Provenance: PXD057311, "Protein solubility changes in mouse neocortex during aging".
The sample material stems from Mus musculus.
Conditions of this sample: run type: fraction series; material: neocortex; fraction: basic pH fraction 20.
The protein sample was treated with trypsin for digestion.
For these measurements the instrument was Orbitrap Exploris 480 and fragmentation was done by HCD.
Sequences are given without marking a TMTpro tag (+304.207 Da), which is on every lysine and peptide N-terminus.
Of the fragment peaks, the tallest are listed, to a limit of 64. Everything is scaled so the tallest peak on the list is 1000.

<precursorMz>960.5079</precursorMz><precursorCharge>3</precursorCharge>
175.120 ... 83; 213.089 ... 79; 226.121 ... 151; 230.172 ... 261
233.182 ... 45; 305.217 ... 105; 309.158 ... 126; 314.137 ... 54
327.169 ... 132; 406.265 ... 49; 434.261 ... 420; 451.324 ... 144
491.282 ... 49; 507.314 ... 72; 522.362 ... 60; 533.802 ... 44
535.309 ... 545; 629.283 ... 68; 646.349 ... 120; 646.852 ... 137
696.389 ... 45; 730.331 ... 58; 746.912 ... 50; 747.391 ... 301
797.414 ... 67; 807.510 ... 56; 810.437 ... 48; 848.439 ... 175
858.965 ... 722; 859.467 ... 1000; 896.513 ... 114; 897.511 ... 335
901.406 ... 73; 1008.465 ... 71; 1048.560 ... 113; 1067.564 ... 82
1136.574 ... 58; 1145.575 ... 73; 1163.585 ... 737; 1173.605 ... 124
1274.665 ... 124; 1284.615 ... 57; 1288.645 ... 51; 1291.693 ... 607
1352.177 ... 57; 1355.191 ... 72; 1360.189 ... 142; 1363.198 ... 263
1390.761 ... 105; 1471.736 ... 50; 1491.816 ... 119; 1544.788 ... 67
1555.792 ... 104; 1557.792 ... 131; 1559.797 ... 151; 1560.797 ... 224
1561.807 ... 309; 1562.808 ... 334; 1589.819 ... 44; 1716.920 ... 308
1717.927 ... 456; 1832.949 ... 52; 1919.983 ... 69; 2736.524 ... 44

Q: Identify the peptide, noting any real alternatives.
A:
#1 ETPDTLSDPQTVPEEEREAK: near certain

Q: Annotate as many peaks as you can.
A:
y1	451.32
y2	522.36
y4	807.51
y8	1291.69
y8(2+)	646.35
y9	1390.76
y10	1491.82
y11(2+)	810.44
y12	1716.92
y12(2+)	858.97
b1	434.26
b2	535.31
b4	747.39
b5	848.44
b7	1048.56
b8	1163.59
y8-17	1274.67
b8-18	1145.58
b11-18	1471.74
a1	406.27
a2	507.31
int PD	213.09
int PQ	226.12
int PQT-18	309.16
int TPD	314.14
int PQT	327.17
int PDTLSD	629.28
intact tag	305.22
y8(2+) iso1	646.85
y12(2+) iso1	859.47
y12 iso1	1717.93

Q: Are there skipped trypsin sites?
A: Missed cleavage count: 1; located after R17.

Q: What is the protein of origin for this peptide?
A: E3 ubiquitin-protein ligase listerin (Ltn1, Q6A009), residues 201 to 220.